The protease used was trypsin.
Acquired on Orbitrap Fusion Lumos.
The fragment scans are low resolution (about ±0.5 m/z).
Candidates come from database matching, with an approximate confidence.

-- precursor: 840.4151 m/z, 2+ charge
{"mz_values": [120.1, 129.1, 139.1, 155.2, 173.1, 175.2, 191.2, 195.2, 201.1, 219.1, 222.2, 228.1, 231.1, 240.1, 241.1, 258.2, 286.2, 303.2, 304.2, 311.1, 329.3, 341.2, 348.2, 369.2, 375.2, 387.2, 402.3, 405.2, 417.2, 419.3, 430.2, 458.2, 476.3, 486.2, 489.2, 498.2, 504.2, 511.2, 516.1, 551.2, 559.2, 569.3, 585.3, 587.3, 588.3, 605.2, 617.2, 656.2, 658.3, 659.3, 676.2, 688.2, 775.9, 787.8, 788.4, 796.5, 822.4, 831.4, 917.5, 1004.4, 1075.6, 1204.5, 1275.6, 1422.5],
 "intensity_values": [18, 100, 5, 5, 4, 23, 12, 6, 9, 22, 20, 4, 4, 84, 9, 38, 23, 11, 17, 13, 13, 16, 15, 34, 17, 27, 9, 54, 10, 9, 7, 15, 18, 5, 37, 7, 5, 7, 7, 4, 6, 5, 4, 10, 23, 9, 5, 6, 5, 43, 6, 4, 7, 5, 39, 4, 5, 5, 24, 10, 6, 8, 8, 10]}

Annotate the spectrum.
{"175.2": "y1", "303.2": "y2", "402.3": "y3", "489.2": "y4", "788.4": "y7", "917.5": "y8", "1075.6": "y10", "1204.5": "y11", "1275.6": "y12", "1422.5": "y13", "775.9": "y14++", "258.2": "b2", "405.2": "b3", "476.3": "b4", "605.2": "b5", "676.2": "b6", "511.2": "b9++", "286.2": "y2-NH3", "240.1": "b2-H2O", "387.2": "b3-H2O", "458.2": "b4-H2O", "587.3": "b5-H2O", "658.3": "b6-H2O", "588.3": "y5 or b5-NH3", "659.3": "y6 or b6-NH3", "1004.4": "b9-NH3 or y9", "831.4": "precursor-H2O++", "120.1": "imm. F"}

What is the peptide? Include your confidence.
EKFAEASEEAVSVQR
Match confidence: 99%

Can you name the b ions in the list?
b2, b3, b4, b5, b6 and b9.

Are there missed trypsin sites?
1, C-terminal to K2.